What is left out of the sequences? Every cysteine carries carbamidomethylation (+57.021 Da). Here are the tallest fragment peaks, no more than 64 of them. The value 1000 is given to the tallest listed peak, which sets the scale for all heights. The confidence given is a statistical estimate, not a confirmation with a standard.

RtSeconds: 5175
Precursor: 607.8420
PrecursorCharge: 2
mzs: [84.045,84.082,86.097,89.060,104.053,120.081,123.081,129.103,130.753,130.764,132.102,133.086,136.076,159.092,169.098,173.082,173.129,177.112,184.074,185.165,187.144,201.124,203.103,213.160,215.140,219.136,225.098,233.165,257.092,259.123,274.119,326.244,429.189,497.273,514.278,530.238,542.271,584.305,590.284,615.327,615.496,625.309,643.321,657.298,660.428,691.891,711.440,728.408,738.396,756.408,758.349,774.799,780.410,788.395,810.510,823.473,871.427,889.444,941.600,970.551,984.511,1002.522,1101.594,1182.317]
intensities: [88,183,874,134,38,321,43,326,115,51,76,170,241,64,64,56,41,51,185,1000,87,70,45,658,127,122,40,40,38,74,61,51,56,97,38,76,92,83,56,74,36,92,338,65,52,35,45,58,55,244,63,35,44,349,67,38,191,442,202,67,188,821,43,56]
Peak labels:
ion	m/z
y1 +L	132.102
y4 +HID	497.273
y5 +S	584.305
y7 +GF	788.395
y8 +T	889.444
y9 +L	1002.522
y10 +V	1101.594
b2 +LV	213.160
b3 +L	326.244
y8-H2O	871.427
y9-H2O	984.511
a2	185.165
int. LT-CO	187.144
int. LT	215.140
int. SH	225.098
int. GFSH	429.189
immonium L/I	86.097
immonium F	120.081
Call: LVLTGFSHIDL, probability 99%
Modified residues: none | Formula: C57H91N13O16 | Theoretical neutral mass: 1213.6707 Da | Precursor error: -1.0 ppm | Protein match: SUMO-activating enzyme subunit 2 (UBA2, Q9UBT2) | Location: 36-46 | Organism: Homo sapiens | Residues whose order the peaks leave open: G5-F6, H8-D10

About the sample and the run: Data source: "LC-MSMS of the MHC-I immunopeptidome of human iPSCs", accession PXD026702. Source species: Homo sapiens. The peptides went into the measurement without being digested by a protease. MS/MS acquired on Q Exactive HF.